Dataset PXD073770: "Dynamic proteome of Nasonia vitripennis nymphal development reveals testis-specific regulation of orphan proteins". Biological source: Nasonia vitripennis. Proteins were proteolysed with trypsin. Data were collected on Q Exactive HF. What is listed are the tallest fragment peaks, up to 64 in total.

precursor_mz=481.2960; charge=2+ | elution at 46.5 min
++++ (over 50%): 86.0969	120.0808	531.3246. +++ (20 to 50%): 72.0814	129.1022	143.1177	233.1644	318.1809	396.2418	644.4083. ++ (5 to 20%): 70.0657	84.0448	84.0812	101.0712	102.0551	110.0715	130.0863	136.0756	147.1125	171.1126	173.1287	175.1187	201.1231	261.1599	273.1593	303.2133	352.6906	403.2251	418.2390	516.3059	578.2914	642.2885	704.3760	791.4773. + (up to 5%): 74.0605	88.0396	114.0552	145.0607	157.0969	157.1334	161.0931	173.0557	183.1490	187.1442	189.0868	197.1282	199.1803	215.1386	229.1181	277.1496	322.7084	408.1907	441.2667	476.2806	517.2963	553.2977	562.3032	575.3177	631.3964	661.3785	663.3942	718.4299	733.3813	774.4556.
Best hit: GLFIIDRK (99%)
Mods: none | Precursor mass error: +1.9 ppm | Bond coverage: 6 of 7 | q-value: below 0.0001 | Protein: thioredoxin-dependent peroxiredoxin (100116729, A0A7M7LLE0) | Residues: 126-133 | Protein's organism: Nasonia vitripennis | Precursor neutral mass: 960.577 Da
Annotation: imm F (120.0808); imm L/I (86.0969); y4 (531.3246); a2 (143.1177); y5 (644.4083); int LF-CO (233.1644); y6++ (396.2418); y1-H2O (129.1022); b3 (318.1809); b2 (171.1126); y6 (791.4773); int ID-CO (201.1231); imm K-NH3 (84.0812); y2 (303.2133); y1 (147.1125); y3 (418.2390); int LF (261.1599); y1-NH3 (130.0863); int ID (229.1181); y6-NH3 (774.4556); imm D (88.0396); y5++ (322.7084)